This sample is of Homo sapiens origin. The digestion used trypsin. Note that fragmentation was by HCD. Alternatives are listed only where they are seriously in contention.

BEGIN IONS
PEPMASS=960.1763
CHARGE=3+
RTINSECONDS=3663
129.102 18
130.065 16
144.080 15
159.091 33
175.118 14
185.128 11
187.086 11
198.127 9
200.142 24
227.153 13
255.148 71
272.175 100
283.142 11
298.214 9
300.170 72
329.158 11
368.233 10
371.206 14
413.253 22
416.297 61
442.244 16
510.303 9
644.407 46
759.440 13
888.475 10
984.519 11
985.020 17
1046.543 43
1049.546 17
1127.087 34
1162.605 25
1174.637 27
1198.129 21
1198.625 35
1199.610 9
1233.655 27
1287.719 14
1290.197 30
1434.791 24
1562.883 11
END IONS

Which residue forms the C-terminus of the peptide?
Arginine, written R.

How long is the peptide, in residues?
Residues: 25.

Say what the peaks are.
a2: 272.175
b2: 300.170
y3: 416.297
y5: 644.407
y9: 1046.543
y21²⁺ iso1: 1198.625
y19²⁺: 1127.087
Imm-W: 159.091
y10: 1174.637
y20²⁺: 1162.605
y12: 1434.791
b3: 413.253
y21²⁺: 1198.129
y16²⁺ iso1: 985.020
y11: 1287.719
y1: 175.118
y6: 759.440
y16²⁺: 984.519
y13: 1562.883
LA internal: 185.128
y7: 888.475
LLA internal: 298.214

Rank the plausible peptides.
WLLAAAGVEFEEKFIKSAEDLDKLR
Estimated confidence: firm

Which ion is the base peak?
m/z 272.175 is a2: the first 2 residues (WL), charge 1+, minus CO.

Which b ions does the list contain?
b2 and b3.

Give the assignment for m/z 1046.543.
It is y9 at m/z 1046.543: the last 9 residues (SAEDLDKLR), charge 1+.

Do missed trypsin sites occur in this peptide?
3 (after K13, K16 and K23).